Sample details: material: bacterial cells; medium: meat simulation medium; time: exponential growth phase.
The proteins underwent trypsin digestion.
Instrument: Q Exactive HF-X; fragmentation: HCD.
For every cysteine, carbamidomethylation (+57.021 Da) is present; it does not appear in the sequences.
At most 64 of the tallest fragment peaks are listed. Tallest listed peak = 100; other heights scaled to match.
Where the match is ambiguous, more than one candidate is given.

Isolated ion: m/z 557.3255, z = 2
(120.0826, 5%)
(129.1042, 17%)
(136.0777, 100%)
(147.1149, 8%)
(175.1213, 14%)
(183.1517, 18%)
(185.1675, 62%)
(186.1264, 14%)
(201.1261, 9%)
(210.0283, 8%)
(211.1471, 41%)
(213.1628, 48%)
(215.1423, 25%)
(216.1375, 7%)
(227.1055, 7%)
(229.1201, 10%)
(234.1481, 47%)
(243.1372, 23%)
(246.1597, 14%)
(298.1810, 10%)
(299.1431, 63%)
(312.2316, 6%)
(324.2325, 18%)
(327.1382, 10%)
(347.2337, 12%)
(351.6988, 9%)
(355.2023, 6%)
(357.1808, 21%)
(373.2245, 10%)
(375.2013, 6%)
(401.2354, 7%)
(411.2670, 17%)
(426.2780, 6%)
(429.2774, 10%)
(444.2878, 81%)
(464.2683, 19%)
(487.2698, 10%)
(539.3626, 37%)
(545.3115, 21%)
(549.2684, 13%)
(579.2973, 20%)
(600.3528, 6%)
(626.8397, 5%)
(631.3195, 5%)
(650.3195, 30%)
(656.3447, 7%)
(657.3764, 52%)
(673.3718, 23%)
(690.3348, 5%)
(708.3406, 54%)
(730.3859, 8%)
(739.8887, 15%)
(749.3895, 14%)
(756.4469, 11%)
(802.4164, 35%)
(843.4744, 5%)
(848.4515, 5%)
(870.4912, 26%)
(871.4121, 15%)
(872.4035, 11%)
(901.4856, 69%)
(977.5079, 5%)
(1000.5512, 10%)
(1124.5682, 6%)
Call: IVVEQGIEAR, very high
PTMs: none; Intensity explained: 26%; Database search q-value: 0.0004; Order not fixed by the main ion series: G6-I7
Identified fragments:
y1: 175.1213
a2: 185.1675
b2: 213.1628
y2: 246.1597
b3: 312.2316
int VEQ: 357.1808
y3: 375.2013
y5: 545.3115
y6-NH3: 656.3447
y6: 673.3718
y7: 802.4164
y8: 901.4856
y9: 1000.5512